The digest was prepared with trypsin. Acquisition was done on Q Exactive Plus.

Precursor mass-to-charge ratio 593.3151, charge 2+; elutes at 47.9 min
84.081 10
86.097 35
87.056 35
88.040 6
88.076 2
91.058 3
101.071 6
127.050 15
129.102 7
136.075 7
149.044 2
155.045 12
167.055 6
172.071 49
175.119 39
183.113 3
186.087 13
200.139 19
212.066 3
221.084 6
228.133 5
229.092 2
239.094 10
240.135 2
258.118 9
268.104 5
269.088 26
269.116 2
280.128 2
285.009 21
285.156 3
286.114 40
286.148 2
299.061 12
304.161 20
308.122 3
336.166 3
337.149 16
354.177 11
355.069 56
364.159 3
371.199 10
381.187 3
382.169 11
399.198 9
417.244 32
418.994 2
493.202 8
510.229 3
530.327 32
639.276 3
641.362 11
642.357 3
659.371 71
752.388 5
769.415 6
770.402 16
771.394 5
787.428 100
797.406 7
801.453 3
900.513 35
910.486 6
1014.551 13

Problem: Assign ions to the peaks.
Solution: 175.119 [y(1)]; 304.161 [y(2)]; 417.244 [y(3)]; 530.327 [y(4)]; 659.371 [y(5)]; 787.428 [y(6)]; 900.513 [y(7)]; 1014.551 [y(8)]; 172.071 [b(2)]; 286.114 [b(3)]; 399.198 [b(4)]; 286.148 [y(2)-18]; 641.362 [y(5)-18]; 769.415 [y(6)-18]; 770.402 [y(6)-17]; 155.045 [b(2)-17]; 268.104 [b(3)-18]; 269.088 [b(3)-17]; 381.187 [b(4)-18]; 382.169 [b(4)-17]; 510.229 [b(5)-17]; 639.276 [b(6)-17]; 258.118 [a(3)]; 200.139 [NL-28 internal]; 228.133 [NL internal]; 229.092 [NN internal]; 86.097 [imm(L/I)]; 87.056 [imm(N)]; 101.071 [imm(Q)]

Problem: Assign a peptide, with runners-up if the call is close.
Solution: GNNLQEILER
Confidence: very strong